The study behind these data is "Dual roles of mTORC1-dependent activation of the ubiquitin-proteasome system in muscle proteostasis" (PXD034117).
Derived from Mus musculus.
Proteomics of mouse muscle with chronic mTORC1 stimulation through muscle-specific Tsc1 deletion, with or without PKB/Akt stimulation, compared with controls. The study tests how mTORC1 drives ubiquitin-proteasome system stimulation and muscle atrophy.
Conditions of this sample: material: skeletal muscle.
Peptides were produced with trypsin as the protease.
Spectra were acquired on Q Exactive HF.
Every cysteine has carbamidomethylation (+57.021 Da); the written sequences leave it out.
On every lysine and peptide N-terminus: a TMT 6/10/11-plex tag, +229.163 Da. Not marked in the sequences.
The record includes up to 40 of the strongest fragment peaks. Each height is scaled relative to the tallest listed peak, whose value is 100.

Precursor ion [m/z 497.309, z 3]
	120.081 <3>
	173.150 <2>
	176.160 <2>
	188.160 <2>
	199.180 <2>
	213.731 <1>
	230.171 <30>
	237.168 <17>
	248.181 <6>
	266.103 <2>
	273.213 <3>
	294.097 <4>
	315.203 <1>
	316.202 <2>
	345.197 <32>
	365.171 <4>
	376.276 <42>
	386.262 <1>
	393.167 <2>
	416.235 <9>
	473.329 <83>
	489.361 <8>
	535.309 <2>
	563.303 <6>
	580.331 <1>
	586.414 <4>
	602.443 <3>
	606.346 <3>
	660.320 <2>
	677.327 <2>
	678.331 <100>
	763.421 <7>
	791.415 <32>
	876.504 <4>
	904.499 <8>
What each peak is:
y1 376.276
y2 473.329
y2^2 237.168
y3 586.414
b1 345.197
b2 416.235
b3 563.303
b4 678.331
b5 791.415
b6 904.499
b4-18 660.320
a3 535.309
a5 763.421
a6 876.504
imm(F) 120.081
cleaved tag 230.171
Match: N[+0.9840]AFDLLLPK
Confidence: 0.99
Formula: C65[13C]8H118N12[15N]2O18; Calculated mass: 1488.8958 Da; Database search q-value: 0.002; From protein: Adenylosuccinate lyase (Adsl, P54822); Measured neutral mass: 1488.905 Da; Residues the ladder does not order: none